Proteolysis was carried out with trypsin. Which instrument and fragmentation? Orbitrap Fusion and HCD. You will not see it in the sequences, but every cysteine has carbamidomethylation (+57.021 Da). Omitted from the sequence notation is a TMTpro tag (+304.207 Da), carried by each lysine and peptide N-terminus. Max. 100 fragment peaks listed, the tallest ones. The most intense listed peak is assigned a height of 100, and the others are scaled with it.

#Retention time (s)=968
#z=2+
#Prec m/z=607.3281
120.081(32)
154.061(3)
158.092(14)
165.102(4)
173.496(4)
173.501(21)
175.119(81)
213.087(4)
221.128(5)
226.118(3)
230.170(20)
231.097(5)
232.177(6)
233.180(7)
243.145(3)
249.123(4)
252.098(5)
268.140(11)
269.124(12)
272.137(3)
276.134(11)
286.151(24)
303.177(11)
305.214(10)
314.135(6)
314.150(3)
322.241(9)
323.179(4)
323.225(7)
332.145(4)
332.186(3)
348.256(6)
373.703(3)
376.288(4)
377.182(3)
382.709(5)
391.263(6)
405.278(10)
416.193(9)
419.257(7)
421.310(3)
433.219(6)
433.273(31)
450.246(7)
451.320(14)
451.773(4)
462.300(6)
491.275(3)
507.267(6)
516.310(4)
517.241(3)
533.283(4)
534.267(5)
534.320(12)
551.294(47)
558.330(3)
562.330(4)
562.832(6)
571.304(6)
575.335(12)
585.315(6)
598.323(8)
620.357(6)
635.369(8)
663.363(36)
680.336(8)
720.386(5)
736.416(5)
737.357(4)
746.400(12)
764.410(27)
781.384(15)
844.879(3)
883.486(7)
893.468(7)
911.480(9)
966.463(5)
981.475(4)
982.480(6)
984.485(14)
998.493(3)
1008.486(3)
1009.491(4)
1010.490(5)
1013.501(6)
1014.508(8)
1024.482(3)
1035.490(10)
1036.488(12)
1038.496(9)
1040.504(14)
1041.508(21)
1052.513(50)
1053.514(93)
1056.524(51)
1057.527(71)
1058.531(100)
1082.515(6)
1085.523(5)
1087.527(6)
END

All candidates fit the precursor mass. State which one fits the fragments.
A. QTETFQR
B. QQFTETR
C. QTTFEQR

Select A (QTETFQR). Count the b and y ions that match: 11 for A, 3 for B and 8 for C.

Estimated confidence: 0.99
What each peak is: [(120.08, "F immonium"), (158.09, "y_1-NH3+"), (175.12, "y_1+"), (286.15, "y_2-NH3+"), (303.18, "y_2+"), (305.21, "whole tag"), (314.14, "internal-TET-H2O"), (332.15, "internal-TET"), (377.18, "internal-TFQ"), (405.28, "a_1+"), (433.22, "y_3-NH3+"), (433.27, "b_1+"), (450.25, "y_3+"), (516.31, "b_2-H2O+"), (533.28, "y_4-H2O+"), (534.27, "y_4-NH3+"), (534.32, "b_2+"), (551.29, "y_4+"), (598.32, "p-H2O++"), (635.37, "a_3+"), (663.36, "b_3+"), (680.34, "y_5+"), (736.42, "a_4+"), (746.40, "b_4-H2O+"), (764.41, "b_4+"), (781.38, "y_6+"), (883.49, "a_5+"), (893.47, "b_5-H2O+"), (911.48, "b_5+")]